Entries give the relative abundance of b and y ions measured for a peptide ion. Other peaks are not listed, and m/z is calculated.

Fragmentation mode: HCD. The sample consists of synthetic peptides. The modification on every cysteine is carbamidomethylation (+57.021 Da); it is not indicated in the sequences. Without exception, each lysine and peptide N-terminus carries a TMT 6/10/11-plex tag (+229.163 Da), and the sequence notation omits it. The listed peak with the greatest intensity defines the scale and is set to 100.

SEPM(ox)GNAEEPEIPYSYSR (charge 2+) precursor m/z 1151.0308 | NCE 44
175.1190   45 "y1";
262.1510   11 "y2";
317.2022   100 "b1";
425.2143   15 "y3";
446.2448   90 "b2";
512.2463   15 "y4";
543.2976   17 "b3";
675.3097   6 "y5";
690.3330   3 "b4";
772.3624   65 "y6";
861.3974   3 "b6";
885.4465   40 "y7";
1014.4891   3 "y8";
1111.5419   67 "y9";
1190.5197   2 "b9";
1240.5845   11 "y10";
1369.6271   3 "y11";
1440.6642   4 "y12";
1554.7070   1 "y13";
1611.7285   4 "y14"

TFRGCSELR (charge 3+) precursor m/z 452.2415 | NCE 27
175.1190   15 "y1";
288.2030   54 "y2";
317.6974   7 "b3++";
331.2179   3 "b1";
332.6578   1 "y5++";
346.2081   2 "b4++";
417.2456   3 "y3";
426.2234   2 "b5++";
469.7394   3 "b6++";
478.2863   4 "b2";
504.2776   8 "y4";
512.7533   2 "y8++";
534.2607   100 "b7++";
590.8027   18 "b8++";
664.3083   2 "y5";
721.3298   5 "y6"

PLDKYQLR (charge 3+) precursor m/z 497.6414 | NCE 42
175.1190   100 "y1";
288.2030   14 "y2";
327.2230   2 "b1";
416.2616   7 "y3";
440.3070   13 "b2";
456.7996   58 "b4++";
468.7950   47 "y5++";
526.3085   7 "y6++";
538.3312   24 "b5++";
555.3340   39 "b3";
579.3250   8 "y4";
582.8505   5 "y7++";
602.3605   21 "b6++";
936.5828   3 "y5";
1051.6097   2 "y6";
1164.6938   3 "y7"

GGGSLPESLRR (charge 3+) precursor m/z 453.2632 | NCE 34
166.1137   1 "y2++";
175.1190   39 "y1";
222.6557   2 "y3++";
266.1717   43 "y4++";
287.1917   1 "b1";
331.2201   2 "y2";
344.2131   1 "b2";
379.2194   59 "y6++";
401.2346   9 "b3";
435.7614   5 "y7++";
444.3041   2 "y3";
488.2666   91 "b4";
507.7882   1 "y9++";
531.3362   7 "y4";
536.2989   4 "y10++";
592.3353   25 "b10++";
601.3507   100 "b5";
660.3787   5 "y5";
698.4034   2 "b6";
757.4315   13 "y6";
827.4460   6 "b7"

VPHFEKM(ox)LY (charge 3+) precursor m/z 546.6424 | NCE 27
182.0812   6 "y1";
282.1788   62 "b3++";
295.1652   6 "y2";
329.2386   25 "b1";
355.7130   36 "b4++";
420.2343   51 "b5++";
426.2914   13 "b2";
442.2006   6 "y3";
538.2884   32 "y6++";
563.3503   100 "b3";
598.8632   30 "b6++";
655.3442   15 "y8++";
672.3809   8 "b7++";
710.4187   8 "b4";
799.4586   38 "y4";
928.5011   40 "y5";
1075.5696   28 "y6"

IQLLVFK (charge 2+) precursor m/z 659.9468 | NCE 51
343.2543   63 "b1";
376.2757   20 "y1";
471.3128   100 "b2";
523.3442   20 "y2";
584.3969   34 "b3";
622.4125   7 "y3";
697.4810   13 "b4";
735.4966   3 "y4";
796.5494   2 "b5"

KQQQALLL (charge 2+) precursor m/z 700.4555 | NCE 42
245.1860   4 "y2";
429.3072   1 "y4";
486.3055   100 "b4++";
521.8241   70 "b5++";
578.3661   14 "b6++";
587.4281   4 "b1";
634.9082   1 "b7++";
715.4867   2 "b2";
813.4828   1 "y7";
843.5453   3 "b3";
971.6038   4 "b4";
1042.6410   2 "b5"

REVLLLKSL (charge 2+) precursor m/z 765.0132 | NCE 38
386.2713   55 "b1";
515.3139   17 "b2";
576.3918   50 "y3";
614.3823   17 "b3";
655.9498   100 "b7++";
689.4759   33 "y4";
699.4659   64 "b8++";
727.4664   13 "b4";
802.5599   26 "y5";
840.5505   17 "b5";
915.6440   24 "y6";
953.6345   25 "b6";
1014.7125   17 "y7";
1143.7550   30 "y8"